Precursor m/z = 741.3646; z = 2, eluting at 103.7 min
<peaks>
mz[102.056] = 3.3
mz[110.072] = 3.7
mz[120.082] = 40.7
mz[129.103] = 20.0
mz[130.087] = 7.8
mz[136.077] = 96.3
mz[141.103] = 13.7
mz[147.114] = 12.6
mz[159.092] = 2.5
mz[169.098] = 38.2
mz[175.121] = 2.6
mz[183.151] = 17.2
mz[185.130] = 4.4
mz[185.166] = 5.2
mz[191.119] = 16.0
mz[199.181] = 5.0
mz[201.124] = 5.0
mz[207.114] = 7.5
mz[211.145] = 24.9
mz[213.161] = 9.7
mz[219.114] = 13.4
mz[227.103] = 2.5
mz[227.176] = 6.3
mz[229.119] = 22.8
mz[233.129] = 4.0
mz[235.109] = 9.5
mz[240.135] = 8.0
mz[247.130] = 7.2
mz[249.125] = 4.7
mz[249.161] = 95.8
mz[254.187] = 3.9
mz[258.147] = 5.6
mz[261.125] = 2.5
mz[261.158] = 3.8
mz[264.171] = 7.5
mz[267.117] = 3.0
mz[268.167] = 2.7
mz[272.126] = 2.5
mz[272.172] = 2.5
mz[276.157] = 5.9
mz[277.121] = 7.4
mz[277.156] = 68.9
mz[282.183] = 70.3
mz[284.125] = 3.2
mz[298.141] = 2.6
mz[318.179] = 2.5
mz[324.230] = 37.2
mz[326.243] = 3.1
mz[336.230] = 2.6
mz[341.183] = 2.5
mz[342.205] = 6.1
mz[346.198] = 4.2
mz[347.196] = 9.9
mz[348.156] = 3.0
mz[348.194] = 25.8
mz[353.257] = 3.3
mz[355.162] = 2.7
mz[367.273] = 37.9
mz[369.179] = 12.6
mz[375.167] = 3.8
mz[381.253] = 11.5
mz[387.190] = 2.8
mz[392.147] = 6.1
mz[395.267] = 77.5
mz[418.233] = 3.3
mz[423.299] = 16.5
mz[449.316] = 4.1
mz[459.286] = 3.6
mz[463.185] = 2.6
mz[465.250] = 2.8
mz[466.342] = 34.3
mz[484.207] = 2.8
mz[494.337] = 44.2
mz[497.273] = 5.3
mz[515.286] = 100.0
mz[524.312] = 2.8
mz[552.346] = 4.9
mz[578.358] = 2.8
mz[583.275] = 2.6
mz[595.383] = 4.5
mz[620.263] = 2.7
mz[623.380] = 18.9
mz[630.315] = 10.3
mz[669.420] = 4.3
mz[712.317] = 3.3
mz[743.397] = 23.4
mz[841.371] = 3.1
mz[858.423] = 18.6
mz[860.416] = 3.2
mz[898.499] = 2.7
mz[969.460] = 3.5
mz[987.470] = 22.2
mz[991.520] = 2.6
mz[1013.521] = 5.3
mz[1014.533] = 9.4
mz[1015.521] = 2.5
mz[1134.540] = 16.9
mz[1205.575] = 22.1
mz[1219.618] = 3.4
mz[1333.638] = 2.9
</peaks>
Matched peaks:
m/z 147.114: y1 +K
m/z 276.157: y2 +E
m/z 347.196: y3 +A
m/z 418.233: y4 +A
m/z 515.286: y5 +P
m/z 630.315: y6 +D
m/z 743.397: y7 +L
m/z 858.423: y8 +D
m/z 987.470: y9 +E
m/z 1134.540: y10 +F
m/z 1205.575: y11 +A
m/z 277.156: b2 +LY
m/z 348.194: b3 +A
m/z 129.103: y1-18
m/z 130.087: y1-17
m/z 258.147: y2-18
m/z 497.273: y5-18
m/z 969.460: y9-18
m/z 249.161: a2
m/z 141.103: PA-28 internal
m/z 169.098: PA internal
m/z 191.119: AF-28 internal
m/z 201.124: DL-28 internal
m/z 207.114: YA-28 internal
m/z 219.114: AF internal
m/z 229.119: DL internal
m/z 235.109: YA internal
m/z 240.135: PAA internal
m/z 249.125: FE-28 internal
m/z 272.126: AAE internal
m/z 277.121: FE internal
m/z 284.125: DPA internal
m/z 348.156: AFE internal
m/z 355.162: DPAA internal
m/z 369.179: PAAE internal
m/z 392.147: FED internal
m/z 463.185: AFED internal
m/z 102.056: Imm-E
m/z 120.082: Imm-F
m/z 136.077: Imm-Y
Interpretation: LYAFEDLDPAAEK
Confidence: 0.99
Mods: none
Formula: C68H100N14O23
Calculated mass: 1480.7086 Da
Precursor mass error: +4.1 ppm
Backbone bonds with an ion: 11 of 12
Protein: Succinate--CoA ligase [ADP-forming] subunit beta, mitochondrial (LSC2, A0A1D8PTB5)
Protein positions: 394-406
Neutral mass: 1480.715 Da

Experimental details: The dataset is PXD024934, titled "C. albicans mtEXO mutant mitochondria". The biological material was derived from Candida albicans. Recorded for this sample: material: isolated mitochondria; extract: FASP trypsin digest. The peptides result from digestion with trypsin. Spectra from LTQ Orbitrap Elite, fragmentation method HCD.